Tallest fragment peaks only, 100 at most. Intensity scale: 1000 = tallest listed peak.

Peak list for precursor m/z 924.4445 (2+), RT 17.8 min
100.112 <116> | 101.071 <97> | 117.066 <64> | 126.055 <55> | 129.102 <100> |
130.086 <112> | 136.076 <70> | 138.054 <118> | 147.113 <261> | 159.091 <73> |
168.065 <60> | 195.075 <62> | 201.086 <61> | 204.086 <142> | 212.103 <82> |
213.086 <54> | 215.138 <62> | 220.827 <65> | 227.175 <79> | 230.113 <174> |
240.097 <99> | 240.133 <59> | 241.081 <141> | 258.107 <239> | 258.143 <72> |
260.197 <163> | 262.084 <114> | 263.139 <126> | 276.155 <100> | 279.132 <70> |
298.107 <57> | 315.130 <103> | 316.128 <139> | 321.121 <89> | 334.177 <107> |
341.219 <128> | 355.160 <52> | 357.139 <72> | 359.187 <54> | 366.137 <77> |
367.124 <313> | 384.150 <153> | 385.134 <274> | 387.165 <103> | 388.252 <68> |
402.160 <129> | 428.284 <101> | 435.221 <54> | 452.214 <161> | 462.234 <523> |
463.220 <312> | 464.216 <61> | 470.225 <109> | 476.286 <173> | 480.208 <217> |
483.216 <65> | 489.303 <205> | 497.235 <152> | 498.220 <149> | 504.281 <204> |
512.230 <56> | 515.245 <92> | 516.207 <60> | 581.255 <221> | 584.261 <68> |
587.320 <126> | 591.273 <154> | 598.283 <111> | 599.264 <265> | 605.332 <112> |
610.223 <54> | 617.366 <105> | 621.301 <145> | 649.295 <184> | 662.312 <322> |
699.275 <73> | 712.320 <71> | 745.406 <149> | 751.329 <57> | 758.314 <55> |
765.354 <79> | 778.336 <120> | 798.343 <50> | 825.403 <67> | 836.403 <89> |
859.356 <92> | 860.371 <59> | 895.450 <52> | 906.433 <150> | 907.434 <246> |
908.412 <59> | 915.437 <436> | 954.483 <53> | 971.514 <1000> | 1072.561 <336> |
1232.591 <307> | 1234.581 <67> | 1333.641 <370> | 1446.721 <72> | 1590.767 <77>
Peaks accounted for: 147.113 y1 +K; 260.197 y2 +I; 388.252 y3 +Q; 489.303 y4 +T; 617.366 y5 +Q; 971.514 y8 +PEQ; 1072.561 y9 +T; 1232.591 y10 +C(cam); 1333.641 y11 +T; 1446.721 y12 +L; 1590.767 y14 +GS; 258.107 b2 +QE; 315.130 b3 +G; 402.160 b4 +S; 515.245 b5 +L; 129.102 y1-H2O; 130.086 y1-NH3; 954.483 y8-NH3; 240.097 b2-H2O; 241.081 b2-NH3; 298.107 b3-NH3; 384.150 b4-H2O; 385.134 b4-NH3; 497.235 b5-H2O; 498.220 b5-NH3; 598.283 b6-H2O; 599.264 b6-NH3; 758.314 b7-H2O; 859.356 b8-H2O; 101.071 a1; 230.113 a2; 915.437 parent-H2O++; 215.138 int LT; 240.133 int GSL-H2O; 258.143 int GSL; 262.084 int TC(cam); 355.160 int PEQ; 483.216 int PEQQ; 712.320 int PEQQTQ
First choice: QEGSLTC(cam)TPEQQTQIK (confidence 99%)
Modifications: carbamidomethylation on C7
Elemental formula: C75H126N22O30S
Calculated mass: 1846.8731 Da
Mass error: +0.7 ppm
Cleavages seen: 12 of 15
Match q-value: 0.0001
Measured neutral mass: 1846.874 Da
Stretches of unproven order: Q1-E2, P9-Q11

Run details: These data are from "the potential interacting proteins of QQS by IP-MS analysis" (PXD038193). The sample under study is from Arabidopsis thaliana. Anthers at flower stages 12-15 were collected; proteins were immunoprecipitated via the FLAG or GFP tag and analysed by LC-MS/MS on an LTQ instrument. Experimental condition: material: anthers; time: flower stage 12-15; genotype: wild type; extract: anti-FLAG immunoprecipitation. Digestion was done with trypsin. The spectra come from LTQ, and fragmentation was by HCD.